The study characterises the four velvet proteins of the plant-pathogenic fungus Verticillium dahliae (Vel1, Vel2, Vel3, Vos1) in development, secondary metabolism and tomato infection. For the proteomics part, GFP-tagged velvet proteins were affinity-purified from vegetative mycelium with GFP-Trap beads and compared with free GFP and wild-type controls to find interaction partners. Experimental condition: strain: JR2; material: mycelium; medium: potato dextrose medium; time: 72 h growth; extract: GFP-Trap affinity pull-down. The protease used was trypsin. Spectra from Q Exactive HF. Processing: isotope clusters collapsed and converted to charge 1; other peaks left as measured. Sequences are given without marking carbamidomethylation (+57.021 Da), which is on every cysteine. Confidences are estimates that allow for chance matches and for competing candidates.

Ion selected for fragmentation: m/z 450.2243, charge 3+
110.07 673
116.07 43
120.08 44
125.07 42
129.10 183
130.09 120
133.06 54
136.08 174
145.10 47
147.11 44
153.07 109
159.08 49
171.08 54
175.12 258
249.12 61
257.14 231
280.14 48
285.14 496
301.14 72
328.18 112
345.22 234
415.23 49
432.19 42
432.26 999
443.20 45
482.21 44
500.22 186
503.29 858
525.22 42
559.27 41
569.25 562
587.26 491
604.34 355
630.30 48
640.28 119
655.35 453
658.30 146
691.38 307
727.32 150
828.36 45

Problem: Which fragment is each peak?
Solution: immonium H at 110.07, immonium F at 120.08, internal TG at 159.08, y1 at 175.12, a2 at 257.14, b2 at 285.14, y3 at 345.22, y4-NH3 at 415.23, y4 at 432.26, b4 at 443.20, b5-H2O at 482.21, b5 at 500.22, y5 at 503.29, a6 at 559.27, b6-H2O at 569.25, b6 at 587.26, y6 at 604.34, a7 at 630.30, b7-H2O at 640.28, b7 at 658.30, y7 at 691.38, b8-H2O at 727.32, b9-H2O at 828.36

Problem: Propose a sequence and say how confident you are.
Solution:
#1 HFTGGSASTASGLR (confident)

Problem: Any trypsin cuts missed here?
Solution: It has none.

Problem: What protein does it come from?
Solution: Protein YOP1 (VDGE_01398, A0A444RV41), residues 174 to 187; it is shared, with other genes numbering 1.